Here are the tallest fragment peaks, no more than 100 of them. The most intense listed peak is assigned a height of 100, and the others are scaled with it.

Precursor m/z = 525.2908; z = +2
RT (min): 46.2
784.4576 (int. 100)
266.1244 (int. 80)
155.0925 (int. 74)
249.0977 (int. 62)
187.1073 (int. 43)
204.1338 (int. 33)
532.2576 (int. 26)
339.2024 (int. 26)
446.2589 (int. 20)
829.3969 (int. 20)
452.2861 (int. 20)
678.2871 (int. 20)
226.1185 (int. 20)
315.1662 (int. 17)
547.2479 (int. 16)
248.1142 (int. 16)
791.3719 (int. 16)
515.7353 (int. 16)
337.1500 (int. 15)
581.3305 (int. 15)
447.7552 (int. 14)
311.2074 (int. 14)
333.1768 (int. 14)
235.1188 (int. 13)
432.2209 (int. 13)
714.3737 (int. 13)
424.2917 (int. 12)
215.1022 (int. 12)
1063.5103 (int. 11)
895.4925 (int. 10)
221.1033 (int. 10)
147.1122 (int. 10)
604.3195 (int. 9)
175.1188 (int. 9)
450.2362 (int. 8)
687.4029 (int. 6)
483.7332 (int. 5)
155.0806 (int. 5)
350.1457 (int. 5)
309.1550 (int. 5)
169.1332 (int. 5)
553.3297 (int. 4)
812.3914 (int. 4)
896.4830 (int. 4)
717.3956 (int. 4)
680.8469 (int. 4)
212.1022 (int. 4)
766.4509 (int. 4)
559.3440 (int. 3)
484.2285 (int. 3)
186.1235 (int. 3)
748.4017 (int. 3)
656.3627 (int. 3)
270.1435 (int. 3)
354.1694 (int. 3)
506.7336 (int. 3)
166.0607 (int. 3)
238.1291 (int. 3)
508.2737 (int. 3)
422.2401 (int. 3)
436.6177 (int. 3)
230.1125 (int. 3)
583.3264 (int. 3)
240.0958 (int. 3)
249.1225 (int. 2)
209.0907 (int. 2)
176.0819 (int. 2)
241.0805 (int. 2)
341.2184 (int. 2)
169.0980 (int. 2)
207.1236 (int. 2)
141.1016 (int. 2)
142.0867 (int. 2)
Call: HQPGALLEGK 0.99
Mods: none
Elemental formula: C46H76N14O14
Monoisotopic mass: 1048.5665 Da
Backbone bonds with an ion: 7 of 9
Species: Bdellovibrio bacteriovorus
Neutral mass: 1048.567 Da
Residues whose order the peaks leave open: H1-Q2, G4-A5
Peak identities:
m/z 147.1122: y1
m/z 155.0806: PG internal
m/z 186.1235: y2-H2O
m/z 187.1073: y2-NH3
m/z 204.1338: y2
m/z 226.1185: QP internal
m/z 238.1291: a2
m/z 248.1142: b2-H2O
m/z 249.0977: b2-NH3
m/z 266.1244: b2
m/z 315.1662: y3-H2O
m/z 333.1768: y3
m/z 339.2024: PGAL internal
m/z 446.2589: y4
m/z 447.7552: y9-H2O 2+
m/z 452.2861: PGALL internal
m/z 559.3440: y5
m/z 581.3305: PGALLE internal
m/z 604.3195: b6
m/z 687.4029: y7
m/z 766.4509: y8-H2O
m/z 784.4576: y8
m/z 895.4925: y9-NH3

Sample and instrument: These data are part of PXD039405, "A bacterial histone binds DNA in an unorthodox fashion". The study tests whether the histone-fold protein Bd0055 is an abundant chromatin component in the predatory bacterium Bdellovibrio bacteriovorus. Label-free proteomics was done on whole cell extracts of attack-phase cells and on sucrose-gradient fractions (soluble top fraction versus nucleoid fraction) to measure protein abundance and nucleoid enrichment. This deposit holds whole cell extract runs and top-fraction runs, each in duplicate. The sample: organism: Bdellovibrio bacteriovorus; material: cells; extract: whole cell extract; method: Q Exactive, HCD, 120 min gradient. Enzyme used for proteolysis: trypsin. Fragmentation technique: HCD.